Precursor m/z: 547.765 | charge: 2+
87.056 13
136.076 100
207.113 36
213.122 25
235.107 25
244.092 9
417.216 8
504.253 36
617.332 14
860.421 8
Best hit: YANELSGGQR
Estimated confidence: 0.90
PTMs: none
Monoisotopic mass: 1093.5152 Da
Share of listed intensity explained: 91%
Order taken from the database: Y1-A2, N3-E4, G7-R10
Peak assignments: 87.06 [imm. N]; 136.08 [imm. Y]; 207.11 [a2]; 235.11 [b2]; 244.09 [internal NE]; 417.22 [y4]; 504.25 [y5]; 617.33 [y6]; 860.42 [y8]

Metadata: The analysed material came from Microbacterium sp. LEw-1055. Conditions of this sample: strain: Viu22. Digestion was done with trypsin. Instrument = Q Exactive HF.